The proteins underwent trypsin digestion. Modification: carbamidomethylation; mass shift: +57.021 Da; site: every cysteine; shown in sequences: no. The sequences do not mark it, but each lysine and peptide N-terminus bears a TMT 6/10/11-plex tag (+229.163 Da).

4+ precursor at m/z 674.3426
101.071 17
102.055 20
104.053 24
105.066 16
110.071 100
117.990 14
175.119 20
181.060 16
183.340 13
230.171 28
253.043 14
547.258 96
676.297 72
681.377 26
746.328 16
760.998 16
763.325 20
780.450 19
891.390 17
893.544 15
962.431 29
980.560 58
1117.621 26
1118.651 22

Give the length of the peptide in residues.
The peptide has 22 residues.

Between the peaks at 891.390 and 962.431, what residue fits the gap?
Observed difference: 71.041. Matching residue: alanine (A). Residue mass: 71.037.

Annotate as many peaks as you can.
175.119 is y1+ | 681.377 is y5+ | 780.450 is y6+ | 893.544 is y7+ | 980.560 is y8+ | 1117.621 is y9+ | 547.258 is b3+ | 676.297 is b4+ | 763.325 is b5+ | 891.390 is b6+ | 962.431 is b7+ | 101.071 is imm(Q) | 102.055 is imm(E) | 104.053 is imm(M) | 110.071 is imm(H) | 230.171 is intact tag

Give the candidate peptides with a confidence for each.
SDDESQAMQTVGVHSIVQQLHR - very strong

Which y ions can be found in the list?
y1, y5, y6, y7, y8 and y9.